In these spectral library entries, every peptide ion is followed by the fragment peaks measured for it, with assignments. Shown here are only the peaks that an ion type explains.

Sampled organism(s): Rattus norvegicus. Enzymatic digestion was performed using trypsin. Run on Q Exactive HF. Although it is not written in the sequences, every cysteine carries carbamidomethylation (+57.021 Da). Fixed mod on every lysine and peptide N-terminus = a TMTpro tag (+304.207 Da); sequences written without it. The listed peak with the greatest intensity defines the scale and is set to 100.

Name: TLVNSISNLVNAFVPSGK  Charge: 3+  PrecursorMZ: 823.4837
120.081	5	immonium F
184.072	1	int(NS-H2O)
186.087	2	int(NA)
202.082	3	int(NS)
214.118	2	int(VN)
285.156	3	int(VNA)
305.214	2	intact tag
315.166	3	int(NSI)
327.203	1	int(LVN)
333.156	4	int(NAF)
398.240	1	int(LVNA)
406.262	2	b1
414.234	1	int(LVNS)
451.320	3	y1
508.341	8	y2
519.346	5	b2
595.373	10	y3
618.414	14	b3
674.415	3	y4-H2O
692.426	100	y4
732.457	13	b4
791.494	15	y5
801.479	18	b5-H2O
819.489	27	b5
904.578	4	a6
914.562	18	b6-H2O
932.573	23	b6
938.562	6	y6
1001.594	13	b7-H2O
1009.599	2	y7
1019.605	14	b7
1115.635	9	b8-H2O
1123.643	3	y8
1133.648	15	b8
1218.737	2	a9
1229.710	3	b9-NH3
1246.732	49	b9
1328.776	2	b10-NH3
1345.801	7	b10
1442.817	2	b11-NH3
1459.842	1	b11
1513.857	6	b12-NH3
1530.880	43	b12
1632.927	2	y13-NH3
1660.928	1	b13-NH3
Estimated probability: 0.99